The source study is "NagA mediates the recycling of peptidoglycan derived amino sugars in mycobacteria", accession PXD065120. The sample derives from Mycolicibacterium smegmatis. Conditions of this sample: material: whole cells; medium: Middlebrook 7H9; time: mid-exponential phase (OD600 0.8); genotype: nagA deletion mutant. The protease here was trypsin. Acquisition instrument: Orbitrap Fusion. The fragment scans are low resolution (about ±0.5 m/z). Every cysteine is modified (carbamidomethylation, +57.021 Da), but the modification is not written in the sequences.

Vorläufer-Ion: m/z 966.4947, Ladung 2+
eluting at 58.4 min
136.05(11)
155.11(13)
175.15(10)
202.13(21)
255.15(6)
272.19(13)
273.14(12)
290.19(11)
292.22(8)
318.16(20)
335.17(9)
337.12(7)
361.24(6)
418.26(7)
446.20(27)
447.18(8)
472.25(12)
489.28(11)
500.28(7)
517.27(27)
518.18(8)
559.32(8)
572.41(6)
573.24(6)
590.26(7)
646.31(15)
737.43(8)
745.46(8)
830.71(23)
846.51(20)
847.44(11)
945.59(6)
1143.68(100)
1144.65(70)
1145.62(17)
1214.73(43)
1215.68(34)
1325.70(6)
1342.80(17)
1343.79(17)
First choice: SNAPGYQAPTVTVSSSLPR
Match confidence: 99%
PTMs: none | Calculated mass: 1930.9749 Da | Matched intensity: 69% | Bonds covered: 13 of 18 | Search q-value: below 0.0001 | Protein's organism: Mycolicibacterium smegmatis | Order not fixed by the main ion series: S1-N2, P4-Y6, P9-T10, S16-L17
Marked peaks: 136.05 [immonium Y], 175.15 [y_1+], 202.13 [b_2+], 272.19 [y_2+], 273.14 [b_3+], 472.25 [y_4+], 559.32 [y_5+], 573.24 [b_6-NH3+], 590.26 [b_6+], 646.31 [y_6+], 745.46 [y_7+], 830.71 [y_16++], 846.51 [y_8+], 847.44 [y_8+ isotope], 945.59 [y_9+], 1143.68 [y_11+], 1144.65 [y_11+ isotope], 1214.73 [y_12+], 1215.68 [y_12+ isotope], 1325.70 [y_13-NH3+], 1342.80 [y_13+], 1343.79 [y_13+ isotope]